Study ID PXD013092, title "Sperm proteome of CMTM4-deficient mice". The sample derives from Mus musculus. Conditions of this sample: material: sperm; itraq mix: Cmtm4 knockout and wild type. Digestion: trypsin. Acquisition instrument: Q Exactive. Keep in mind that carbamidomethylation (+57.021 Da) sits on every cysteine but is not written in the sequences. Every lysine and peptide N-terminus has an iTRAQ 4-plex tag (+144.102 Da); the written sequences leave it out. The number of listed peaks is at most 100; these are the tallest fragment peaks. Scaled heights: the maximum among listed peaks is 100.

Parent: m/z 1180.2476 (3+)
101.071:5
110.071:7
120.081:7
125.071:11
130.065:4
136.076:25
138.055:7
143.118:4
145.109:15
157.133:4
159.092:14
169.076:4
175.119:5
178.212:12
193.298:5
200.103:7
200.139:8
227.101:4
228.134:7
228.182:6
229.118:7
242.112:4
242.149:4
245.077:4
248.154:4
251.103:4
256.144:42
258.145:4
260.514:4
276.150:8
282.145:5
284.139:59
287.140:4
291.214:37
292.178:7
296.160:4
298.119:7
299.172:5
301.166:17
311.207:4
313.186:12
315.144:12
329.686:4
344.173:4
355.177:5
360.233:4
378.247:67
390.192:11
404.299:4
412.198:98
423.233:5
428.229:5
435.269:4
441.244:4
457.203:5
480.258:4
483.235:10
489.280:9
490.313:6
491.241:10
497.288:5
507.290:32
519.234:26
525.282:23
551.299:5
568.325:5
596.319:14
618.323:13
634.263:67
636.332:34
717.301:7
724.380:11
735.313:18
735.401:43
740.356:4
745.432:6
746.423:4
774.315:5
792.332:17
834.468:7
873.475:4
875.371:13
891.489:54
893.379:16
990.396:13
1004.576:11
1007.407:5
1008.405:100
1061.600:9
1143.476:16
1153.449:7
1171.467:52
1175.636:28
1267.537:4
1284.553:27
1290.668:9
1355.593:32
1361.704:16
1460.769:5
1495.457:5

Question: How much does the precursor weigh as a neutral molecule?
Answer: Computed: 3537.721 Da. Method: (m/z − 1.00728) × 3.

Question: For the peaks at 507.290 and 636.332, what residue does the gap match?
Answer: The peaks are 129.042 apart, matching glutamate (E) with residue mass 129.043.

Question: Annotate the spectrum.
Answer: 291.214 -> y(1) +K, 378.247 -> y(2) +S, 507.290 -> y(3) +E, 636.332 -> y(4) +E, 735.401 -> y(5) +V, 834.468 -> y(6) +V, 891.489 -> y(7) +G, 1004.576 -> y(8) +I, 1061.600 -> y(9) +G, 1175.636 -> y(11) +GG, 1290.668 -> y(12) +D, 1361.704 -> y(13) +A, 1460.769 -> y(14) +V, 276.150 -> b(1) +M, 390.192 -> b(2) +N, 519.234 -> b(3) +E, 634.263 -> b(4) +D, 735.313 -> b(5) +T, 792.332 -> b(6) +G, 893.379 -> b(7) +T, 1008.405 -> b(8) +D, 1171.467 -> b(9) +Y, 1284.553 -> b(10) +L, 1355.593 -> b(11) +A, 360.233 -> y(2)-H2O, 489.280 -> y(3)-H2O, 618.323 -> y(4)-H2O, 873.475 -> y(7)-H2O, 551.299 -> y(10)-NH3^2, 717.301 -> b(5)-H2O, 774.315 -> b(6)-H2O, 875.371 -> b(7)-H2O, 990.396 -> b(8)-H2O, 1153.449 -> b(9)-H2O, 1267.537 -> b(10)-NH3, 248.154 -> a(1), 491.241 -> a(3), 1143.476 -> a(9), 200.103 -> int AQ, 200.139 -> int QV-CO, 228.134 -> int QV, 229.118 -> int VE, 242.149 -> int QL, 245.077 -> int ED, 256.144 -> int PW-CO, 284.139 -> int PW, 299.172 -> int AQV, 313.186 -> int QLA, 315.144 -> int WQ, 355.177 -> int APW, 412.198 -> int PWQ, 428.229 -> int WQL, 441.244 -> int QLAQ, 483.235 -> int APWQ, 525.282 -> int PWQL, 596.319 -> int PWQLA, 724.380 -> int PWQLAQ, 101.071 -> immonium Q, 136.076 -> immonium Y, 159.092 -> immonium W, 145.109 -> whole tag

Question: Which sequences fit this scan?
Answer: MNEDTGTDYLAPWQLAQVADGGGIGVVEESK
Estimated confidence: firm, 99%